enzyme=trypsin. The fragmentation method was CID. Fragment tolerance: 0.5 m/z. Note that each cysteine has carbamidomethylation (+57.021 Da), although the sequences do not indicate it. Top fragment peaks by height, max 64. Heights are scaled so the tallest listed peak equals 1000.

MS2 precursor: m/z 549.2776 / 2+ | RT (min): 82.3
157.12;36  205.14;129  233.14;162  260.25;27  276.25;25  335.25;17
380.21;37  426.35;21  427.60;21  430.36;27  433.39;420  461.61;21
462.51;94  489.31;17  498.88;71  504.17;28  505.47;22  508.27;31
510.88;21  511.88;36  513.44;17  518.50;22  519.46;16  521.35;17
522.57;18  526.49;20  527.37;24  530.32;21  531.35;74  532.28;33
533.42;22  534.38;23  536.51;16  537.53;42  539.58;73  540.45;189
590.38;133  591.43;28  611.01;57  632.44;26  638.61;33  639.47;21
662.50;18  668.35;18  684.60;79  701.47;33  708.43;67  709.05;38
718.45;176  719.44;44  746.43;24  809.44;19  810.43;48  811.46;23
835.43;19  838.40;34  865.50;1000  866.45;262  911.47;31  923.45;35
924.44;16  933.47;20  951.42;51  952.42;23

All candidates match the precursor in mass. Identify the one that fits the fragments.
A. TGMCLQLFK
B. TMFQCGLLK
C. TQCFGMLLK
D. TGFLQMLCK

Best fit: B

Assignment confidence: very high
Annotation:
* 205.14 = a2
* 233.14 = b2
* 260.25 = y2
* 380.21 = b3
* 430.36 = y4
* 433.39 = y7^2
* 498.88 = y8^2
* 508.27 = b4
* 540.45 = prec-18^2
* 590.38 = y5
* 591.43 = y5 isotope
* 668.35 = b5
* 701.47 = y6-17
* 718.45 = y6
* 719.44 = y6 isotope
* 810.43 = a7
* 838.40 = b7
* 865.50 = y7
* 866.45 = y7 isotope
* 923.45 = a8
* 933.47 = b8-18
* 951.42 = b8
* 952.42 = b8 isotope